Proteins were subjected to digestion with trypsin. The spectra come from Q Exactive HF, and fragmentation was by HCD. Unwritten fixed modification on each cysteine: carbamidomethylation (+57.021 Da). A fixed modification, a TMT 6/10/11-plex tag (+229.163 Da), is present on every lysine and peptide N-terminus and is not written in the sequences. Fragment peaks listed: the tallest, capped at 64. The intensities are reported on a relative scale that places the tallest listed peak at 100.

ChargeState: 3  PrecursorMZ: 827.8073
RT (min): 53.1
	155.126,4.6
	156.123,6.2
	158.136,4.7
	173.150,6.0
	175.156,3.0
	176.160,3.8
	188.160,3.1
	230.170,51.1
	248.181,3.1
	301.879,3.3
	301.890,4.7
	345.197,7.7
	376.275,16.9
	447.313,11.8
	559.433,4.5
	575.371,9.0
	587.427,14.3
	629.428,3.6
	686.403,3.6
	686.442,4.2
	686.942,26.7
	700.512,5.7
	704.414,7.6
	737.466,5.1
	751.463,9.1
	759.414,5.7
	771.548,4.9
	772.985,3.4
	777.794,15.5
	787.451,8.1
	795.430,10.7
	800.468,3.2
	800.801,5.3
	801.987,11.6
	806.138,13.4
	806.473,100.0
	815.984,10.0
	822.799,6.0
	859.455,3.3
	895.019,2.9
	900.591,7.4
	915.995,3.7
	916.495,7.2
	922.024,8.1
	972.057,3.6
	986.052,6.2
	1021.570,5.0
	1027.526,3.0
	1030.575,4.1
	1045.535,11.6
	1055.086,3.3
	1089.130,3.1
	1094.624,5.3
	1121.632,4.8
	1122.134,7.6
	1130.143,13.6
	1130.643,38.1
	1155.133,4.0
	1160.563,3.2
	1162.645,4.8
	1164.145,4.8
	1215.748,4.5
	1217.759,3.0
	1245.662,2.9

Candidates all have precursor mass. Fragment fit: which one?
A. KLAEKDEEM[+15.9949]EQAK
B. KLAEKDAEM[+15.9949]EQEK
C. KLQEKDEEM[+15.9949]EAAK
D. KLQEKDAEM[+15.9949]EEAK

Answer: A (KLAEKDEEM[+15.9949]EQAK).

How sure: firm, 99%
Labelled peaks:
- 806.473: prec-CH4SO^3+
- 230.170: whole tag
- 686.942: b6^2+
- 376.275: y1
- 587.427: b1
- 447.313: y2
- 1045.535: y7-CH4SO
- 815.984: b8^2+
- 751.463: b7^2+
- 575.371: y3
- 787.451: y5-CH4SO
- 704.414: y4
- 900.591: b4
- 916.495: y6-CH4SO
- 700.512: b2
- 771.548: b3
- 559.433: a1
- 686.403: y4-H2O
- 629.428: b5^2+
- 1160.563: y8-CH4SO